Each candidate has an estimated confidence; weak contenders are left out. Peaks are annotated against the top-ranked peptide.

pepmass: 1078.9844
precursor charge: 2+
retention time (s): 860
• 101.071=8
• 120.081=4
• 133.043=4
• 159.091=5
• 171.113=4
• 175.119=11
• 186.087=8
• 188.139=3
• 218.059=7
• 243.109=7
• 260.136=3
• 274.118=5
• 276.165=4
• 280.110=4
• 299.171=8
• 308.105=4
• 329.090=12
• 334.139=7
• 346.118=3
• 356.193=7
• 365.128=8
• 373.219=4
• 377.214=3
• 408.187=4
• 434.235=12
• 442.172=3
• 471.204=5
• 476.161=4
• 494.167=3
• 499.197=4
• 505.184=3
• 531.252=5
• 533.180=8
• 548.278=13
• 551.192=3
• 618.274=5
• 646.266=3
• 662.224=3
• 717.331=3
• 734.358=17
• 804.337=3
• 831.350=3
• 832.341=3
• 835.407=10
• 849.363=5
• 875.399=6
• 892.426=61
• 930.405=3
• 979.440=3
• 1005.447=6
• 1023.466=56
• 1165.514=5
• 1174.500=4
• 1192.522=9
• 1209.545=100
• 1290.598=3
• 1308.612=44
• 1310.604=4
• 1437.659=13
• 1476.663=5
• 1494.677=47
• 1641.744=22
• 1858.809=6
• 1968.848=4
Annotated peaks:
175.12 y1 +R
276.17 y2 +T
377.21 y3 +T
434.24 y4 +G
548.28 y5 +N
734.36 y6 +W
835.41 y7 +T
892.43 y8 +G
1023.47 y9 +M
1209.55 y10 +W
1308.61 y11 +V
1437.66 y12 +E
1494.68 y13 +G
1641.74 y14 +F
1858.81 y16 +GC[+57.0215]
171.11 b2 +LG
299.17 b3 +Q
356.19 b4 +G
531.25 y5-NH3
717.33 y6-NH3
875.40 y8-NH3
1005.45 y9-H2O
1192.52 y10-NH3
1290.60 y11-H2O
1476.66 y13-H2O
1968.85 y17-H2O
499.20 b5-NH3
646.27 b6-NH3
831.35 b8-H2O
930.41 b9-H2O
186.09 int. GQ
218.06 int. GC[+57.0215]
243.11 int. GQG
280.11 int. C[+57.0215]F-CO
308.11 int. C[+57.0215]F
334.14 int. FGE
346.12 int. QGC[+57.0215]
365.13 int. GC[+57.0215]F
494.17 int. C[+57.0215]FGE
101.07 immonium Q
120.08 immonium F
133.04 immonium C(cam)
159.09 immonium W
Rank 1: LGQGC[+57.0215]FGEVWMGTWNGTTR
Estimated confidence: confident
Mass error: -1.2 ppm | Backbone bonds with an ion: 17 of 18 | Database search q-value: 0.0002

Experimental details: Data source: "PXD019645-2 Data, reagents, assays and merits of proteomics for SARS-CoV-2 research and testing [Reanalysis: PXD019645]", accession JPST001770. Digestion: trypsin. Measurements were performed with Orbitrap Fusion Lumos as the instrument.